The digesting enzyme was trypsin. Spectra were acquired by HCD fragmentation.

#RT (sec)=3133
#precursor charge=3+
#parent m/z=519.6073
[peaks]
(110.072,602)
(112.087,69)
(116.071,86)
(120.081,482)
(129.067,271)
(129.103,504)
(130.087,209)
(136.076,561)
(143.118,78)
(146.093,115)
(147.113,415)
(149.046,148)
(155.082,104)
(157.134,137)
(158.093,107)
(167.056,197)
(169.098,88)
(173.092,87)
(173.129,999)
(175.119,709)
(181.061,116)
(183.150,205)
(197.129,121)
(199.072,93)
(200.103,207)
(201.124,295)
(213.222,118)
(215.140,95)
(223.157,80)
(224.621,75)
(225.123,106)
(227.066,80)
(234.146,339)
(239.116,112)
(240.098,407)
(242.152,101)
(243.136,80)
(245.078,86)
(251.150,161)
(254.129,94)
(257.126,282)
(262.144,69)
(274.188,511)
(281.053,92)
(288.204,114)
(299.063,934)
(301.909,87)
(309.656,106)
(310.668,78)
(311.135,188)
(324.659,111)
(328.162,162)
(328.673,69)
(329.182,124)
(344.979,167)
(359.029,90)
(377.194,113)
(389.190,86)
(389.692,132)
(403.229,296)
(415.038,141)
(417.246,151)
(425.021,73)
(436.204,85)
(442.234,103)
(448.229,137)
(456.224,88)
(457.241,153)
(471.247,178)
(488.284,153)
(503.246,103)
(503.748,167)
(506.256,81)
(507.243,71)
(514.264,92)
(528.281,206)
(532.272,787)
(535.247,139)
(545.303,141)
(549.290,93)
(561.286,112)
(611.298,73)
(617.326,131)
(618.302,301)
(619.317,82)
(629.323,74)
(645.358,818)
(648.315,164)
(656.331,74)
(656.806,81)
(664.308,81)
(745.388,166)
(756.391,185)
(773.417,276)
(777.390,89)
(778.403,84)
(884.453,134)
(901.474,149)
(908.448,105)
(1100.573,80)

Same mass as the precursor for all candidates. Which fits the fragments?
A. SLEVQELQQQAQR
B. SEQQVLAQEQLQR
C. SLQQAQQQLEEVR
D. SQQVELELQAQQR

Candidate C.

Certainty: high
Fragment assignments: y1+ at 175.12, y2+ at 274.19, y3+ at 403.23, y4+ at 532.27, y5+ at 645.36, y6+ at 773.42, y7+ at 901.47, y9+ at 1100.57, b2+ at 201.12, b3+ at 329.18, b4+ at 457.24, b5+ at 528.28, b6+ at 656.33, y1-NH3+ at 158.09, y4-H2O+ at 514.26, y6-NH3+ at 756.39, y7-NH3+ at 884.45, y7-H2O++ at 442.23, a2+ at 173.13, int QQA at 328.16, int QQAQ at 456.22, int LEEV at 471.25, immonium R-NH3 at 112.09